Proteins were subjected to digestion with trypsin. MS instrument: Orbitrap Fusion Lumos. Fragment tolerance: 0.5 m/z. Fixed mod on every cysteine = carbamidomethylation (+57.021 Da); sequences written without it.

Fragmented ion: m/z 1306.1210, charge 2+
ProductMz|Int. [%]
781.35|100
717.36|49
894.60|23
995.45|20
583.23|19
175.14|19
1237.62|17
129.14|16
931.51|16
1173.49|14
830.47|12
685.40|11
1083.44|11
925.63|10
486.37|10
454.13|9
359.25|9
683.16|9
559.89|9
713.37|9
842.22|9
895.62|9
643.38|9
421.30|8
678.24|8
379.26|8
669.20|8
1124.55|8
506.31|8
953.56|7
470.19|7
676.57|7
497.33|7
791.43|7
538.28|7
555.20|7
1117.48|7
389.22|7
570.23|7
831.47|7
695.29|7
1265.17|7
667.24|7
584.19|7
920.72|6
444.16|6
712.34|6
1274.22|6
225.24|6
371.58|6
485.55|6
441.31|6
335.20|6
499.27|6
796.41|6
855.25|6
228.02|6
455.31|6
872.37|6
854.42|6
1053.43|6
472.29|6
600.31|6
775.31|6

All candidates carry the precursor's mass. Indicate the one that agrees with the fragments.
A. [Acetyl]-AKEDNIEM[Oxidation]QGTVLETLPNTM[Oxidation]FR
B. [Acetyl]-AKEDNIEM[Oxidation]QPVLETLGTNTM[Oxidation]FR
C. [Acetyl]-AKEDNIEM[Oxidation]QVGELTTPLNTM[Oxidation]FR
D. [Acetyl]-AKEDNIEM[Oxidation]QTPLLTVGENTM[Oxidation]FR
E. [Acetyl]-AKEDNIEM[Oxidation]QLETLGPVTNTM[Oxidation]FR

A = [Acetyl]-AKEDNIEM[Oxidation]QGTVLETLPNTM[Oxidation]FR. Matching the b and y ions to the spectrum gives 14 for A, 8 for B, 10 for C, 8 for D and 8 for E.

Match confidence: confident, 98%
Peak labels: 175.14 y1, 570.23 y4, 781.35 y6, 894.60 y7, 995.45 y8, 1124.55 y9, 1237.62 y10, 486.37 b4, 600.31 b5, 713.37 b6, 1117.48 b9, 667.24 y5-NH3, 225.24 b2-NH3, 583.23 b5-NH3, 695.29 b6-H2O, 685.40 a6, 584.19 b5-NH3 M+1, 895.62 y7 M+1